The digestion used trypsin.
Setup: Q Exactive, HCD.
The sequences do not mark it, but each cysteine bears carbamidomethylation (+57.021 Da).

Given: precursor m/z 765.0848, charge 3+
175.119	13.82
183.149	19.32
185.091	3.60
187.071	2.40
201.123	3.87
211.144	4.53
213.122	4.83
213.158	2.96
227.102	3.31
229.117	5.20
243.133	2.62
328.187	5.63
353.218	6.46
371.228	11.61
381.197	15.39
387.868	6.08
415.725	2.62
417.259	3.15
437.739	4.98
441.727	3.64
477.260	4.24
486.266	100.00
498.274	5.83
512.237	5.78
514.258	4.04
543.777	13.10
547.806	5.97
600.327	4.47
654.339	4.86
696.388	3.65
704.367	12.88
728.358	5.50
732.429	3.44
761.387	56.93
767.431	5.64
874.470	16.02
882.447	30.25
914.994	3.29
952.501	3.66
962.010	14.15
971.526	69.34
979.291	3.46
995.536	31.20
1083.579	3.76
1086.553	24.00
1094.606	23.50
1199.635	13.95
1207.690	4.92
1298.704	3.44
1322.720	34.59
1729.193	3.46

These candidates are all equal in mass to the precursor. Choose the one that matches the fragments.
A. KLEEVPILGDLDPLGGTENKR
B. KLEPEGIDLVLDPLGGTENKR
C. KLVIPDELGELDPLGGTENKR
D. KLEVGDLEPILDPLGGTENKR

KLEPEGIDLVLDPLGGTENKR, listed as B. Matched b and y ions: 20 for A, 26 for B, 17 for C and 19 for D.

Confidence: 0.99
Interpreted peaks:
mz,ion
175.119,y1
183.149,internal-PL-28
187.071,internal-EG
201.123,internal-ID-28
211.144,internal-PL
213.158,internal-LV
227.102,internal-EP
229.117,internal-ID
243.133,internal-LE
328.187,internal-DLV
353.218,b3-18
371.228,b3
381.197,y7(2+)
417.259,y3
437.739,y8(2+)
441.727,b8(2+)
477.260,y9-18(2+)
486.266,y9(2+)
498.274,b9(2+)
512.237,internal-PEGID
543.777,y10(2+)
547.806,b10(2+)
600.327,y11(2+)
654.339,b6
704.367,y6
761.387,y7
767.431,b7
874.470,y8
882.447,b8
962.010,y18(2+)
971.526,y9
995.536,b9
1086.553,y10
1094.606,b10
1199.635,y11
1207.690,b11
1298.704,y12
1322.720,b12